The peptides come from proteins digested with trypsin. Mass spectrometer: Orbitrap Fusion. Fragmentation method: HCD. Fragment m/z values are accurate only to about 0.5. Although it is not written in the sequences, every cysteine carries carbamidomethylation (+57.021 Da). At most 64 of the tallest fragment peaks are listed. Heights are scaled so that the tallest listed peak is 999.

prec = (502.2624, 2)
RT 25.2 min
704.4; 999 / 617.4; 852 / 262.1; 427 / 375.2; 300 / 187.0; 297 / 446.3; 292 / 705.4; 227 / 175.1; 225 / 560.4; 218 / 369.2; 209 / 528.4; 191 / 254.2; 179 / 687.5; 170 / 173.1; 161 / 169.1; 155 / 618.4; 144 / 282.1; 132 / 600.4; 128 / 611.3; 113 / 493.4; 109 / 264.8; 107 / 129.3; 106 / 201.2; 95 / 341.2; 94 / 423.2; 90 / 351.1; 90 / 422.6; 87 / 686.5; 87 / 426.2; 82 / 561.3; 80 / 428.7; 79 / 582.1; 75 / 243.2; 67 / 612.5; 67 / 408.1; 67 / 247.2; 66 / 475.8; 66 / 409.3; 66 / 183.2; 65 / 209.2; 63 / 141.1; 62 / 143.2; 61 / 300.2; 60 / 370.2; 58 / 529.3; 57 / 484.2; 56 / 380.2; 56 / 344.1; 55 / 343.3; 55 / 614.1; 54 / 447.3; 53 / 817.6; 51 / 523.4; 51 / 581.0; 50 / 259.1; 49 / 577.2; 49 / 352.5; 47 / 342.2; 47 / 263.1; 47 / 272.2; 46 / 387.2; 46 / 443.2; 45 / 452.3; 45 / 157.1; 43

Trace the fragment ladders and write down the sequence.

A neutral mass of 1002.510 Da follows from the precursor at m/z 502.2624 with charge 2+.

y ladder as read from the C-terminus, with water plus a proton (19.018) as the base:
y1 175.1: +156.1 = R
y2 262.1: +87.0 = S
y3 375.2: +113.1 = L/I
y4 446.3: +71.1 = A
y5 560.4: +114.1 = N
y6 617.4: +57.0 = G
y7 704.4: +87.0 = S
y8 817.6: +113.2 = L/I
From the final y ion to the full peptide (MH+): 185.9 = perhaps W, or A + D, or E + G, or S + V (order unknown)

The b series is read from the N-terminus and starts from a proton (1.007):
b(n) 187.0: +186.0 = perhaps W, or A + D, or E + G, or S + V (order unknown)
b(n) 300.2: +113.2 = L/I
b(n) 387.2: +87.0 = S

From these steps alone: [gap 186.0]LSGNALSR. L is written for L/I.

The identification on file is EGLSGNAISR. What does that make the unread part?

Gap 186.0 -> EG (186.064)
The whole peptide comes to 1002.509 Da, against 1002.510 measured.

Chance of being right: 99%
Labelled peaks:
157.1,y1-H2O
169.1,b2-H2O
175.1,y1
187.0,b2
262.1,y2
272.2,a3
282.1,b3-H2O
300.2,b3
369.2,b4-H2O
370.2,b4-H2O 13C
375.2,y3
387.2,b4
426.2,b5-H2O
446.3,y4
447.3,y4 13C
493.4,parent-H2O++
560.4,y5
561.3,y5 13C
611.3,b7-H2O
617.4,y6
618.4,y6 13C
704.4,y7
705.4,y7 13C
817.6,y8